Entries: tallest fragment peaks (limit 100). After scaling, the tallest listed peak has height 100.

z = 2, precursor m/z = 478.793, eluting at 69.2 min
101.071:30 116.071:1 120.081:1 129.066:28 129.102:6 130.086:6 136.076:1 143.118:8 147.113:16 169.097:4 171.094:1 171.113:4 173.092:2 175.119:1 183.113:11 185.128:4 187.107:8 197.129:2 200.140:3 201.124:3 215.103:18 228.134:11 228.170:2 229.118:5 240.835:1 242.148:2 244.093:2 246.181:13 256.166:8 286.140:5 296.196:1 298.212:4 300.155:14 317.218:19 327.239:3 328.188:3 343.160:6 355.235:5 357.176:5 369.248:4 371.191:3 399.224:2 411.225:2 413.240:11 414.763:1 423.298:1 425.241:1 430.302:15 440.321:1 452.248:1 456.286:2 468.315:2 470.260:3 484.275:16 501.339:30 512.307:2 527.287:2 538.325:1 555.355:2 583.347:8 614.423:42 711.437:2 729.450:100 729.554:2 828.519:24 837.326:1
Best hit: GAVDLALAVK (confident)
PTMs: none
Molecular formula: C43H77N11O13
Theoretical neutral mass: 955.5702 Da
Explained intensity: 84%
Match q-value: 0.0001
Order taken from the database: G1-A2
Interpreted peaks: a2 at 101.07; b2 at 129.07; y1-18 at 129.10; y1-17 at 130.09; internal AV-28 at 143.12; y1 at 147.11; internal AV at 171.11; internal LA at 185.13; internal VD-28 at 187.11; a3 at 200.14; internal DL-28 at 201.12; internal VD at 215.10; b3 at 228.13; y2-18 at 228.17; internal DL at 229.12; y2 at 246.18; internal ALA at 256.17; internal AVD at 286.14; internal LAL at 298.21; internal DLA at 300.16; y3 at 317.22; internal VDL at 328.19; b4 at 343.16; internal ALAV at 355.24; internal LALA at 369.25; internal AVDL at 399.22; internal DLAL at 413.24; y8^2 at 414.76; y4 at 430.30; y5 at 501.34; b6 at 527.29; y6 at 614.42; y7-18 at 711.44; y7 at 729.45; y8 at 828.52

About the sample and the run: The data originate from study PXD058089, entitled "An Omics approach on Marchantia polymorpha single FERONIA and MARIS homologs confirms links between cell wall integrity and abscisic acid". Biological source: Marchantia polymorpha. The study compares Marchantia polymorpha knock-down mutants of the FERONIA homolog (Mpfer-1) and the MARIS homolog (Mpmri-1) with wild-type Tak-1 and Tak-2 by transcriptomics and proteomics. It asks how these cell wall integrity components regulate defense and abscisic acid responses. Sample details: run type: fraction series; material: thallus with rhizoids; pooled conditions: Tak-1, Tak-2, Mpfer-1, Mpmri-1; extract: strong cation exchange fractionation; fraction: SCX fraction 7. Digest: trypsin. Peptides were fragmented with HCD and the spectra were recorded on Q Exactive Plus.